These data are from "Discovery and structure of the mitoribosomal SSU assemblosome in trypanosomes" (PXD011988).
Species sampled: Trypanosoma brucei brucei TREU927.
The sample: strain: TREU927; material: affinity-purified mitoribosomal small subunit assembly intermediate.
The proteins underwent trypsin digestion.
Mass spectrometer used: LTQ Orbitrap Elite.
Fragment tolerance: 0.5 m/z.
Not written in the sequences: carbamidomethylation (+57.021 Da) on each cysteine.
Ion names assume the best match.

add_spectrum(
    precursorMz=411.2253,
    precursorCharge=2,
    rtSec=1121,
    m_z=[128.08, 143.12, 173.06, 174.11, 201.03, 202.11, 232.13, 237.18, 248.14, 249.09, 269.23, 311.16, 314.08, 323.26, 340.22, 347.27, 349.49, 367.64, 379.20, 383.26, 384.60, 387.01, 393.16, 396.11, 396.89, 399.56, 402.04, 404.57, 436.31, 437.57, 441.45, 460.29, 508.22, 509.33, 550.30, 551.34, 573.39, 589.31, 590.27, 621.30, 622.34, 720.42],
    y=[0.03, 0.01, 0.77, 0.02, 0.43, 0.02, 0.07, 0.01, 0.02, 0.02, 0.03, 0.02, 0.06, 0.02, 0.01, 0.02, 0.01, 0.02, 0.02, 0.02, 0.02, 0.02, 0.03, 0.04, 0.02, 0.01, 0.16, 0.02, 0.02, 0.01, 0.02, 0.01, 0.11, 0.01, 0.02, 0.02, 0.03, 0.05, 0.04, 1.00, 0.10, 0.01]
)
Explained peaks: y4 at 508.22 | y5 +L at 621.30 | y5(2+) at 311.16 | b2 +SL at 201.03 | b3 +L at 314.08 | a2 at 173.06 | prec-H2O(2+) at 402.04 | y4 M+1 at 509.33 | y5 M+1 at 622.34
Peptide: SLLETMK
Conf.: fairly high, 90%
Share of listed intensity explained: 79%
Taxon: Trypanosoma brucei
Precursor neutral mass: 820.436 Da
Order not fixed by the main ion series: S1-L2, E4-K7